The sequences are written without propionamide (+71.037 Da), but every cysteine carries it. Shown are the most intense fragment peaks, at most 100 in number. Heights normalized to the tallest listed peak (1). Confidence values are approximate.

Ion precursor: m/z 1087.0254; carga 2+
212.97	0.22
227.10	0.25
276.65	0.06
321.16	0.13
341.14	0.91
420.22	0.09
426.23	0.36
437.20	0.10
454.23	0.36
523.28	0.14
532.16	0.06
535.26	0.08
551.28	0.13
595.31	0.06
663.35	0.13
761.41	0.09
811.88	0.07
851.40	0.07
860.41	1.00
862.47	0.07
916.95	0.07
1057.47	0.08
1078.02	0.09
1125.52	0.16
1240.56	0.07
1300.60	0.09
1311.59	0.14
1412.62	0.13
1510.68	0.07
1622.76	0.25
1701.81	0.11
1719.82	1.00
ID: PENLPPLTADFAEDKDVCK (99%)
Elemental formula: C95H149N23O33S; Precursor mass error: -2.1 ppm; Termini: one end was not made by the enzyme
Identified fragments:
ion	m/z
y2+	321.16
y3+	420.22
y4+	535.26
y5+	663.35
y9+	1125.52
y10+	1240.56
y11+	1311.59
y12+	1412.62
y14+	1622.76
y14++	811.88
y15+	1719.82
y15++	860.41
y16++	916.95
b2+	227.10
b3+	341.14
b4+	454.23
b5+	551.28
b7+	761.41
b8+	862.47
b14+	1510.68
y15-H2O+	1701.81
y15-H2O++	851.40
b4-NH3+	437.20
a4+	426.23
a5+	523.28
precursor-H2O++	1078.02
PPLTAD internal	595.31

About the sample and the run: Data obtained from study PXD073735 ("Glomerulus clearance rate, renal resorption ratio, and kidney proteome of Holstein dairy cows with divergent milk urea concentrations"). Taxonomy: Bos taurus. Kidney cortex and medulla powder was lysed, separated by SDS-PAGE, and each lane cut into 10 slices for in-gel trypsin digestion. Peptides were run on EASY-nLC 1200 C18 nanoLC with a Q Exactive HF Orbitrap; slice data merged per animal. Sample conditions: strain: German Holstein; material: kidney cortex and medulla; medium: total mixed ration, 15% crude protein. Enzymatic digestion was performed using trypsin. Instrument: Q Exactive HF.